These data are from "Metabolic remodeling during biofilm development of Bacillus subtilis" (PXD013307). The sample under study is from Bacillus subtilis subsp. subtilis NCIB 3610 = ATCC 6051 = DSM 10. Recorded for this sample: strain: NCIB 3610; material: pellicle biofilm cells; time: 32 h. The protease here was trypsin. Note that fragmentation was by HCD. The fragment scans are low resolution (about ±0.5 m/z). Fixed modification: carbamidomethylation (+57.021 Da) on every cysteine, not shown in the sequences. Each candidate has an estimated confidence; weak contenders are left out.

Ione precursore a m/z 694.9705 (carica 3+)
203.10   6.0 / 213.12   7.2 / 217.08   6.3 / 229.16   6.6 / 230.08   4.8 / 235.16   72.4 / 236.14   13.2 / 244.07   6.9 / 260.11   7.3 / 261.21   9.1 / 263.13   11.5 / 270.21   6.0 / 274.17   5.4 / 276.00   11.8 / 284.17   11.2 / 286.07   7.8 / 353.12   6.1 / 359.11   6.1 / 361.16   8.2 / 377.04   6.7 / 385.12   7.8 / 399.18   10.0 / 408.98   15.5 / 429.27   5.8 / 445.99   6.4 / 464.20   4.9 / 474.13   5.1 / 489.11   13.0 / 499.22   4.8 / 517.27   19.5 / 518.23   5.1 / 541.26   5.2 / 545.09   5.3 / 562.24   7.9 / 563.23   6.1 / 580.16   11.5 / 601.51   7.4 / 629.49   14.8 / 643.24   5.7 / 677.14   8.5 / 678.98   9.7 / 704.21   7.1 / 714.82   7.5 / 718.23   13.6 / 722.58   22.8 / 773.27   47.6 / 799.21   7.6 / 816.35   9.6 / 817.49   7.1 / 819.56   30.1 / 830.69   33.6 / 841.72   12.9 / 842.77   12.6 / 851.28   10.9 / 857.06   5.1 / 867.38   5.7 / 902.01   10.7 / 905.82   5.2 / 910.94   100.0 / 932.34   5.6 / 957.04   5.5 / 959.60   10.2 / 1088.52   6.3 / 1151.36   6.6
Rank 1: DSSNHYFWNITNDQGER (fairly confident)
PTMs: none | Precursor mass error: +3.3 ppm | Backbone bonds with an ion: 9 of 16 | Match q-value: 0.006 | Organism: Bacillus subtilis | Observed mass: 2081.890 Da | Stretches of unproven order: D1-S2, S3-H5, W8-N9, N12-D13, G15-R17
Peak annotations:
203.10   6.0 <b2> / 213.12   7.2 <?> / 217.08   6.3 <?> / 229.16   6.6 <?> / 230.08   4.8 <?> / 235.16   72.4 <?> / 236.14   13.2 <?> / 244.07   6.9 <?> / 260.11   7.3 <?> / 261.21   9.1 <?> / 263.13   11.5 <?> / 270.21   6.0 <?> / 274.17   5.4 <?> / 276.00   11.8 <?> / 284.17   11.2 <?> / 286.07   7.8 <y2-H2O> / 353.12   6.1 <?> / 359.11   6.1 <?> / 361.16   8.2 <y3> / 377.04   6.7 <?> / 385.12   7.8 <?> / 399.18   10.0 <?> / 408.98   15.5 <?> / 429.27   5.8 <?> / 445.99   6.4 <?> / 464.20   4.9 <?> / 474.13   5.1 <?> / 489.11   13.0 <y4> / 499.22   4.8 <?> / 517.27   19.5 <?> / 518.23   5.1 <?> / 541.26   5.2 <b5> / 545.09   5.3 <?> / 562.24   7.9 <?> / 563.23   6.1 <?> / 580.16   11.5 <?> / 601.51   7.4 <?> / 629.49   14.8 <?> / 643.24   5.7 <?> / 677.14   8.5 <?> / 678.98   9.7 <?> / 704.21   7.1 <b6> / 714.82   7.5 <?> / 718.23   13.6 <y6> / 722.58   22.8 <?> / 773.27   47.6 <?> / 799.21   7.6 <?> / 816.35   9.6 <?> / 817.49   7.1 <?> / 819.56   30.1 <y7> / 830.69   33.6 <?> / 841.72   12.9 <?> / 842.77   12.6 <?> / 851.28   10.9 <b7> / 857.06   5.1 <?> / 867.38   5.7 <?> / 902.01   10.7 <?> / 905.82   5.2 <?> / 910.94   100.0 <?> / 932.34   5.6 <y8> / 957.04   5.5 <?> / 959.60   10.2 <?> / 1088.52   6.3 <?> / 1151.36   6.6 <b9>